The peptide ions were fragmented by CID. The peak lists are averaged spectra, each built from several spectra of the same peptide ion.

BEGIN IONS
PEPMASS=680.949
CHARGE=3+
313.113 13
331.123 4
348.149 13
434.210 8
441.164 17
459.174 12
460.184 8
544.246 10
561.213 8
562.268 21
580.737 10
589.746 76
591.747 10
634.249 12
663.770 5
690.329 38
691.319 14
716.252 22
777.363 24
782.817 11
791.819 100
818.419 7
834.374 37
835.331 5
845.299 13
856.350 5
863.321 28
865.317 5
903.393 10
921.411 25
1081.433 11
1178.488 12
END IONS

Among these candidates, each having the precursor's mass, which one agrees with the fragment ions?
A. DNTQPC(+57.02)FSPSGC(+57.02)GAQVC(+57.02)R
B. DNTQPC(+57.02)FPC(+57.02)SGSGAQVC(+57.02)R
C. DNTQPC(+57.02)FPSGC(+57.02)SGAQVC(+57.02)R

B
A count of matched b and y ions gives 10 for A, 14 for B and 12 for C.

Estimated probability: 99%
Annotation: 313.113: b3-18 | 331.123: b3 | 434.210: y3 | 441.164: b4-18 | 459.174: b4 | 562.268: y4 | 580.737: y11-18^2 | 589.746: y11^2 | 690.329: y6 | 716.252: b6 | 777.363: y7 | 782.817: y14-18^2 | 791.819: y14^2 | 834.374: y8 | 835.331: a7 | 845.299: b7-18 | 863.321: b7 | 903.393: y9-18 | 921.411: y9 | 1081.433: y10 | 1178.488: y11